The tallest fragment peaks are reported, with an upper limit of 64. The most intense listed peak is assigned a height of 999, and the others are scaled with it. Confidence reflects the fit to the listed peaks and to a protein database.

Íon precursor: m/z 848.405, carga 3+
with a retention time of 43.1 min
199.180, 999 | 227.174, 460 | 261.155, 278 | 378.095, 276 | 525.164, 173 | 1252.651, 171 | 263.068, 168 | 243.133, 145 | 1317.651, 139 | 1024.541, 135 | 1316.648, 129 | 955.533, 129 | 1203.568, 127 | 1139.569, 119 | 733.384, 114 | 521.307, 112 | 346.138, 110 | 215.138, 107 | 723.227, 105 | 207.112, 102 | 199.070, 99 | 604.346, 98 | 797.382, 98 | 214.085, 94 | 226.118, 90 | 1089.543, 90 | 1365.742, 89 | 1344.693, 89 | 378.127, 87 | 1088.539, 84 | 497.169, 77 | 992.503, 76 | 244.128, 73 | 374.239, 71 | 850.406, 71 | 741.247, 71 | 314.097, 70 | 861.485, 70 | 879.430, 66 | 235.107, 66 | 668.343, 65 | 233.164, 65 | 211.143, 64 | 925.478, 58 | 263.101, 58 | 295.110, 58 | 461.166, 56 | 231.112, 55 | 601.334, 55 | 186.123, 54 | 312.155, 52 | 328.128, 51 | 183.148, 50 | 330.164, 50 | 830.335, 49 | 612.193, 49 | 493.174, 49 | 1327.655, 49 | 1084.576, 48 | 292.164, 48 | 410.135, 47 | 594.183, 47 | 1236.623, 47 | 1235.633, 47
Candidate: ILESFM(+15.99)DDFILDYKEM(+15.99)FLNK
Confidence in the match: confident, 99%
PTMs: oxidation on M6 and oxidation on M16 | Elemental formula: C117H175N23O36S2 | Protein: Protein nucleotidyltransferase YdiU (ydiU, A5FG48)
Peak identities:
199.180, 999 "a2" | 227.174, 460 "b2" | 261.155, 278 "y2" | 378.095, 276 "int(M(+15.99)DD)" | 525.164, 173 "int(FM(+15.99)DD)" | 1252.651, 171 "y10-64" | 263.068, 168 "n/a" | 243.133, 145 "n/a" | 1317.651, 139 "y10 isotope" | 1024.541, 135 "y8-64" | 1316.648, 129 "y10" | 955.533, 129 "n/a" | 1203.568, 127 "y9" | 1139.569, 119 "y9-64" | 733.384, 114 "y6-64" | 521.307, 112 "y4" | 346.138, 110 "n/a" | 215.138, 107 "n/a" | 723.227, 105 "n/a" | 207.112, 102 "n/a" | 199.070, 99 "n/a" | 604.346, 98 "y5-64" | 797.382, 98 "y6" | 214.085, 94 "n/a" | 226.118, 90 "n/a" | 1089.543, 90 "y8 isotope" | 1365.742, 89 "y11-64" | 1344.693, 89 "n/a" | 378.127, 87 "int(DDF)" | 1088.539, 84 "y8" | 497.169, 77 "int(SFM(+15.99)D)" | 992.503, 76 "n/a" | 244.128, 73 "y2-17" | 374.239, 71 "y3" | 850.406, 71 "n/a" | 741.247, 71 "n/a" | 314.097, 70 "n/a" | 861.485, 70 "y7-64" | 879.430, 66 "n/a" | 235.107, 66 "n/a" | 668.343, 65 "y5" | 233.164, 65 "n/a" | 211.143, 64 "n/a" | 925.478, 58 "y7" | 263.101, 58 "n/a" | 295.110, 58 "n/a" | 461.166, 56 "n/a" | 231.112, 55 "n/a" | 601.334, 55 "n/a" | 186.123, 54 "n/a" | 312.155, 52 "int(LES-18)" | 328.128, 51 "n/a" | 183.148, 50 "n/a" | 330.164, 50 "int(LES)" | 830.335, 49 "n/a" | 612.193, 49 "n/a" | 493.174, 49 "n/a" | 1327.655, 49 "n/a" | 1084.576, 48 "n/a" | 292.164, 48 "n/a" | 410.135, 47 "int(FM(+15.99)D)" | 594.183, 47 "n/a" | 1236.623, 47 "n/a" | 1235.633, 47 "n/a"

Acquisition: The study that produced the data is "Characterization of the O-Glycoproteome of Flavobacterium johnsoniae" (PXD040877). The biological material was derived from Flavobacterium johnsoniae UW101. Recorded for this sample: strain: UW101; material: soluble fraction; extract: SDS-PAGE gel bands, trypsin digest. Protease: trypsin. Instrument for these spectra: Orbitrap Fusion Lumos.